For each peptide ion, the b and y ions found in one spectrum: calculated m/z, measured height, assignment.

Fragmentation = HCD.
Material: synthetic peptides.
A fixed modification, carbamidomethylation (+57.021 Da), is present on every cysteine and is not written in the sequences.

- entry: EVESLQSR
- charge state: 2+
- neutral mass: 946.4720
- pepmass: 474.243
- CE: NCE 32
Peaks
175.1190 = 0.182 y1
229.1183 = 0.203 b2
262.1510 = 0.520 y2
358.1609 = 0.028 b3
390.2096 = 0.895 y3
503.2936 = 0.350 y4
590.3256 = 0.927 y5
719.3682 = 1.000 y6
818.4366 = 0.038 y7

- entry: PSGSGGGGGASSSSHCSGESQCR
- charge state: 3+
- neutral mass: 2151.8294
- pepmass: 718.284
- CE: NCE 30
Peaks
175.1190 = 0.036 y1
185.0921 = 0.414 b2
242.1135 = 0.112 b3
329.1456 = 0.159 b4
335.1496 = 0.033 y2
386.1670 = 0.050 b5
463.2082 = 0.041 y3
550.2402 = 0.115 y4
560.7166 = 0.164 y9 2+
585.7421 = 0.073 b15 2+
604.2326 = 0.065 y10 2+
647.7486 = 0.055 y11 2+
665.7574 = 0.099 b16 2+
679.2828 = 0.047 y5
685.2900 = 0.025 b10
691.2646 = 0.085 y12 2+
709.2735 = 0.037 b17 2+
734.7806 = 0.138 y13 2+
736.3043 = 0.150 y6
770.2992 = 0.050 y14 2+
798.8099 = 0.170 y15 2+
802.3055 = 0.033 b19 2+
823.3363 = 0.278 y7
827.3206 = 0.176 y16 2+
855.8314 = 0.202 y17 2+
884.3421 = 0.337 y18 2+
912.8528 = 0.608 y19 2+
946.3861 = 0.023 b13
956.3688 = 0.181 y20 2+
983.3669 = 0.340 y8
984.8796 = 1.000 y21 2+
989.8661 = 0.030 b22 2+
1028.3956 = 0.371 y22 2+
1033.4181 = 0.065 b14
1120.4259 = 0.105 y9
1207.4579 = 0.054 y10
1294.4899 = 0.034 y11
1381.5220 = 0.027 y12

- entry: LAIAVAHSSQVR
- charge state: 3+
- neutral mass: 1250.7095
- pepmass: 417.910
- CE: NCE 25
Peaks
175.1190 = 0.035 y1
185.1284 = 0.389 b2
298.2125 = 0.028 b3
357.1881 = 0.176 y6 2+
392.7067 = 0.244 y7 2+
402.2459 = 0.010 y3
442.2408 = 0.326 y8 2+
477.7594 = 0.749 y9 2+
489.2780 = 0.062 y4
534.3015 = 1.000 y10 2+
569.8200 = 0.748 y11 2+
576.3100 = 0.203 y5
713.3689 = 0.220 y6
784.4060 = 0.226 y7
883.4744 = 0.058 y8
954.5115 = 0.053 y9

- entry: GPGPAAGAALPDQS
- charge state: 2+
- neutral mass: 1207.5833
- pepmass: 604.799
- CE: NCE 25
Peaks
106.0499 = 0.017 y1
155.0815 = 0.006 b2
212.1030 = 0.006 b3
234.1084 = 0.121 y2
309.1557 = 0.005 b4
349.1354 = 0.028 y3
380.1928 = 0.069 b5
446.1881 = 0.839 y4
451.2299 = 0.091 b6
508.2514 = 0.025 b7
559.2722 = 0.102 y5
579.2885 = 0.057 b8
630.3093 = 0.013 y6
650.3256 = 0.169 b9
758.3679 = 0.016 y8
763.4097 = 1.000 b10
829.4050 = 0.013 y9
860.4625 = 0.021 b11
975.4894 = 0.126 b12
1103.5480 = 0.010 b13

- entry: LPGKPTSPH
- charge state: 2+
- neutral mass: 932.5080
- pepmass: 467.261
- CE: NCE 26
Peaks
156.0768 = 0.079 y1
211.1441 = 0.055 b2
253.1295 = 0.058 y2
268.1656 = 0.010 b3
269.6346 = 0.006 y5 2+
333.6821 = 0.015 y6 2+
340.1616 = 0.013 y3
362.1928 = 0.029 y7 2+
389.7265 = 0.013 b8 2+
396.2605 = 0.106 b4
410.7192 = 1.000 y8 2+
538.2620 = 0.289 y5
666.3569 = 0.011 y6
681.3930 = 0.036 b7
723.3784 = 0.172 y7
778.4457 = 0.032 b8
820.4312 = 0.104 y8

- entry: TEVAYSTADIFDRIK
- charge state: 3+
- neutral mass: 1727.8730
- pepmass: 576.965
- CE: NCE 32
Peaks
147.1128 = 0.170 y1
231.0975 = 1.000 b2
260.1969 = 0.055 y2
330.1660 = 0.176 b3
396.2423 = 0.025 y6 2+
401.2031 = 0.074 b4
416.2980 = 0.136 y3
531.3250 = 0.071 y4
539.7982 = 0.105 y9 2+
564.2664 = 0.036 b5
583.3142 = 0.281 y10 2+
664.8459 = 0.454 y11 2+
678.3933 = 0.346 y5
700.3644 = 0.490 y12 2+
749.8986 = 0.455 y13 2+
791.4774 = 0.137 y6
814.4199 = 0.063 y14 2+
906.5043 = 0.212 y7
977.5414 = 0.145 y8
1078.5891 = 0.074 y9
1165.6212 = 0.154 y10
1328.6844 = 0.042 y11

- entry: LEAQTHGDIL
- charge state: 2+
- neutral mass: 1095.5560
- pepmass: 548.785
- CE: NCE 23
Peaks
132.1019 = 0.185 y1
243.1339 = 0.613 b2
245.1860 = 0.115 y2
314.1711 = 0.069 b3
426.6960 = 0.256 b8 2+
427.7220 = 0.053 y8 2+
442.2296 = 0.027 b4
483.2380 = 0.306 b9 2+
492.2433 = 0.023 y9 2+
543.2773 = 0.010 b5
554.2933 = 0.048 y5
655.3409 = 0.112 y6
680.3362 = 0.034 b6
737.3577 = 0.007 b7
783.3995 = 0.112 y7
852.3846 = 0.506 b8
854.4366 = 1.000 y8
965.4687 = 0.393 b9
983.4792 = 0.221 y9

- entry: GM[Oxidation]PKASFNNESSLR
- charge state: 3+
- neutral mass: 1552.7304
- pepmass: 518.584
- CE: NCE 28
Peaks
175.1190 = 0.098 y1
205.0641 = 0.482 b2
231.6372 = 0.009 y4 2+
288.2030 = 0.044 y2
296.1585 = 0.010 y5 2+
353.1799 = 0.023 y6 2+
375.2350 = 0.219 y3
410.2014 = 0.008 y7 2+
425.1998 = 0.027 b8 2+
430.2119 = 0.009 b4
462.2671 = 1.000 y4
482.2213 = 0.052 b9 2+
546.7426 = 0.043 b10 2+
588.2810 = 0.071 b6
591.3097 = 0.286 y5
626.8177 = 0.069 y11 2+
675.3441 = 0.882 y12 2+
705.3526 = 0.236 y6
735.3494 = 0.097 b7
819.3955 = 0.052 y7
849.3923 = 0.109 b8
963.4353 = 0.036 b9
966.4639 = 0.011 y8
1053.4960 = 0.026 y9
1124.5331 = 0.064 y10

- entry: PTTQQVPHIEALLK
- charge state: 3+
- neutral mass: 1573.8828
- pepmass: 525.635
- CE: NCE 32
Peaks
147.1128 = 0.716 y1
187.1441 = 0.156 y3 2+
199.1077 = 0.383 b2
260.1969 = 0.234 y2
412.2554 = 0.547 y7 2+
428.2140 = 0.106 b4
445.2299 = 0.219 b8 2+
460.7818 = 0.474 y8 2+
556.2725 = 0.307 b5
566.2933 = 0.230 b10 2+
601.8118 = 0.591 b11 2+
638.3746 = 0.106 y11 2+
655.3409 = 0.107 b6
658.3539 = 0.129 b12 2+
686.4447 = 0.143 y6
688.8984 = 0.267 y12 2+
739.4223 = 0.396 y13 2+
920.5564 = 1.000 y8